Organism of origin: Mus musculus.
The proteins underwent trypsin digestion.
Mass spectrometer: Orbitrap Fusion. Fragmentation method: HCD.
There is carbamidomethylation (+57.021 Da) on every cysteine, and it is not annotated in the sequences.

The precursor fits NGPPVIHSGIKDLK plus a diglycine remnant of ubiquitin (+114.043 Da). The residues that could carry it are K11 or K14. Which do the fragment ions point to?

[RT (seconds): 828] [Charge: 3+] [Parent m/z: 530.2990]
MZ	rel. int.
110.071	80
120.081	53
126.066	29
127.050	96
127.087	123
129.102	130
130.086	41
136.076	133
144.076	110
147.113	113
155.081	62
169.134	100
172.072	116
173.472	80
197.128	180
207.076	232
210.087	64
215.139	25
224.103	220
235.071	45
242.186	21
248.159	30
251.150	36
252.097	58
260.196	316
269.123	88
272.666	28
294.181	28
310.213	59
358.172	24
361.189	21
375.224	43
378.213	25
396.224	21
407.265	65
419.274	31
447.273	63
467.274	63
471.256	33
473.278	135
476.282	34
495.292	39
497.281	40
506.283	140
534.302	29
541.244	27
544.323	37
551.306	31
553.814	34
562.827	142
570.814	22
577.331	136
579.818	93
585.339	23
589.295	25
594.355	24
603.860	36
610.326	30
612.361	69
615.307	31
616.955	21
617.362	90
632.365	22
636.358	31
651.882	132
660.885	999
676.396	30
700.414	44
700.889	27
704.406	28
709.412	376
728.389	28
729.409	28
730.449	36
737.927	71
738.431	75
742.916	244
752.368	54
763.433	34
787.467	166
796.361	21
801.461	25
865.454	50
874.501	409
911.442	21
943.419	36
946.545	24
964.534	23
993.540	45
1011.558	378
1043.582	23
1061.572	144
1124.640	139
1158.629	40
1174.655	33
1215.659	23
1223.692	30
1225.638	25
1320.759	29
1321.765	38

Compatible with y1+ at 147.113, y2+ at 260.196 and y3+ at 375.224: K11. Not compatible: K14. Site: K11. Peptide: NGPPVIHSGIK(gg)DLK.

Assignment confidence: 0.99
Fragment annotation: 110.071 H immonium, 127.087 internal GP-CO, 129.102 y1-H2O+, 130.086 y1-NH3+, 144.076 a2+, 147.113 y1+, 155.081 internal GP, 169.134 internal PV-CO, 172.072 b2+, 197.128 internal PV, 242.186 y2-H2O+, 251.150 internal IH, 252.097 b3-NH3+, 260.196 y2+, 269.123 b3+, 294.181 internal PPV, 310.213 internal PVI, 358.172 internal K(gg)D, 375.224 y3+, 407.265 internal PPVI, 447.273 internal PVIH, 471.256 internal IK(gg)D, 473.278 y12+++, 497.281 y8-H2O++, 506.283 y8++, 534.302 internal PVIHS, 544.323 internal PPVIH, 553.814 y9-H2O++, 562.827 y9++, 612.361 y10++, 617.362 y4+, 651.882 y11-H2O++, 660.885 y11++, 700.414 y12-H2O++, 709.412 y12++, 729.409 y13-NH3++, 730.449 y5+, 737.927 y13++, 738.431 y13++ iso1, 787.467 y6+, 874.501 y7+, 993.540 y8-H2O+, 1011.558 y8+, 1124.640 y9+, 1320.759 y11+, 1321.765 y11+ iso1